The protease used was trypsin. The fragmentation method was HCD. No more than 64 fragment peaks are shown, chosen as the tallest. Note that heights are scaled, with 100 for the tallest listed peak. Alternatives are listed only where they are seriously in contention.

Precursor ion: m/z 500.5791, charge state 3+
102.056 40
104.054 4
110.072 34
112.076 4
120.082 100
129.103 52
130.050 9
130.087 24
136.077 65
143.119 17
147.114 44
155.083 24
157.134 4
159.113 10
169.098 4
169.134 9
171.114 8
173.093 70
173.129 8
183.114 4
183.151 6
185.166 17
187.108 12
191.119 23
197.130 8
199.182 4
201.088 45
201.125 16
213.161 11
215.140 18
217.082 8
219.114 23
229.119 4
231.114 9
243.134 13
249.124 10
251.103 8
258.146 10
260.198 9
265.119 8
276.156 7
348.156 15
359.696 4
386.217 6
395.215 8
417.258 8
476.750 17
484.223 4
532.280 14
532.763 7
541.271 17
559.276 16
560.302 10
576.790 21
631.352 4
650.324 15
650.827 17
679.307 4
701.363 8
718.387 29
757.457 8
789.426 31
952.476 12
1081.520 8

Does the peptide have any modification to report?
Modifications to report: none.

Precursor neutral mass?
Neutral mass: 1498.715 Da; formula: (m/z − 1.00728) × 3.

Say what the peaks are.
102.056 [Imm-E] | 120.082 [Imm-F] | 129.103 [y1-H2O] | 130.087 [y1-NH3] | 136.077 [Imm-Y] | 147.114 [y1] | 159.113 [int. SV-CO] | 169.098 [int. SV-H2O] | 173.093 [a2] | 187.108 [int. SV] | 191.119 [int. FA-CO] | 201.088 [b2] | 219.114 [int. FA] | 258.146 [int. ASV] | 348.156 [b3] | 359.696 [y6++] | 395.215 [y7++] | 417.258 [y3] | 476.750 [y8++] | 532.280 [y4] | 532.763 [y9-NH3++] | 541.271 [y9++] | 576.790 [y10++] | 631.352 [y5] | 650.324 [y11++] | 650.827 [y11++ iso1] | 701.363 [y6-NH3] | 718.387 [y6] | 789.426 [y7] | 952.476 [y8] | 1081.520 [y9]

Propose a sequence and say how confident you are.
AEFAEYASVDRNK, probability 99%

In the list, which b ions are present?
b2 and b3.

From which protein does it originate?
Phosphoprotein associated with glycosphingolipid-enriched microdomains 1 (PAG1, Q9NWQ8), residues 222 to 234.